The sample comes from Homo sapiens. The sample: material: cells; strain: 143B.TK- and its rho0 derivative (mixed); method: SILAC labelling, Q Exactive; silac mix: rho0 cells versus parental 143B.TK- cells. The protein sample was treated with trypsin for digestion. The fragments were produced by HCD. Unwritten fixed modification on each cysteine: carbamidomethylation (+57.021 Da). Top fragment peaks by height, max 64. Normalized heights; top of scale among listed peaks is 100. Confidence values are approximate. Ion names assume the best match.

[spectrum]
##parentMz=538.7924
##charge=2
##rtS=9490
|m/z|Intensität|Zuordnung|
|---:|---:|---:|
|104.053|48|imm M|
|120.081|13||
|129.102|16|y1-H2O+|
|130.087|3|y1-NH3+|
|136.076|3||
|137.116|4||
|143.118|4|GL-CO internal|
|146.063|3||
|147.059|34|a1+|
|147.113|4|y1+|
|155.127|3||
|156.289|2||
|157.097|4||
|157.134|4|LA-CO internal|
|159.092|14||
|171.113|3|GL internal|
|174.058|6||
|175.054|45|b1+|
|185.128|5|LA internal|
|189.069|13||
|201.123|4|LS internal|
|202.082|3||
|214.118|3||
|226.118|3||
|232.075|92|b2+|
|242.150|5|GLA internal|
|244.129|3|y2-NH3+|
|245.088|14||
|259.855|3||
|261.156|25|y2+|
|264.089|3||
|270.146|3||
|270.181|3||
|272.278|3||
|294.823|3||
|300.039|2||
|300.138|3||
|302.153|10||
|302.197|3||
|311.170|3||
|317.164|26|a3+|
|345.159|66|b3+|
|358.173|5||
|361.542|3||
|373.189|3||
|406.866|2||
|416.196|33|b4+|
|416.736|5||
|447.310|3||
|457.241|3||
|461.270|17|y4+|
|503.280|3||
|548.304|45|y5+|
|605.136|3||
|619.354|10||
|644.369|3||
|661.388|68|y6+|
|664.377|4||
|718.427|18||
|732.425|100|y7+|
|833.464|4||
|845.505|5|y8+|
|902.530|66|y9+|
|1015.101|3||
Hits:
  (+43.01)-MGLALSSLNK (0.99)
Molecular formula: C45H81N13O15S | Error: +0.6 ppm | Share of listed intensity explained: 79% | Cleavages seen: 8 of 9 | Protein: Small glutamine-rich tetratricopeptide repeat-containing protein alpha (SGTA, O43765) | Residues: 165-174 | Organism: Homo sapiens | Observed mass: 1075.570 Da